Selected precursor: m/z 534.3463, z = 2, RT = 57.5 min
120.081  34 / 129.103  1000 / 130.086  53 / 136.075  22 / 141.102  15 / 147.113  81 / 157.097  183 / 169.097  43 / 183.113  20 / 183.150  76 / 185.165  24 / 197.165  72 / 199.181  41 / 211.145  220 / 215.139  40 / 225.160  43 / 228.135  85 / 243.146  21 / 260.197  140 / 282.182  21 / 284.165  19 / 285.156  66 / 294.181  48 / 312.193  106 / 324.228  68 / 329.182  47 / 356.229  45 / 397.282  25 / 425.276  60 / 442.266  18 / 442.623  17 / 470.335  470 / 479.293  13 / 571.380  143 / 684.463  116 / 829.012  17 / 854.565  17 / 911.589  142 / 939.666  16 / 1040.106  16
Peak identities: y1 +K = 147.113 | y2 +I = 260.197 | y4 +PL = 470.335 | y5 +T = 571.380 | y6 +I = 684.463 | y8 +GL = 854.565 | y9 +G = 911.589 | b2 +GV = 157.097 | y1-NH3 = 130.086 | b6-H2O = 479.293 | a2 = 129.103 | int PL-CO = 183.150 | int PL = 211.145 | int IT = 215.139 | int GGL = 228.135 | int ITP-H2O = 294.181 | int ITP = 312.193 | int PLI = 324.228 | int LITP = 425.276
Proposed sequence: GVGGLITPLIK (confidence 0.99)
Modified residues: none
Elemental formula: C50H90N12O13
Error: +2.8 ppm
Matched intensity: 83%
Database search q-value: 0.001
Measured neutral mass: 1066.678 Da
Order taken from the database: G1-V2, G4-L5, P8-L9

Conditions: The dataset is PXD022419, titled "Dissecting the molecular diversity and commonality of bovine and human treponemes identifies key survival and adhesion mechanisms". Protease used: trypsin. Spectrometer: Q Exactive.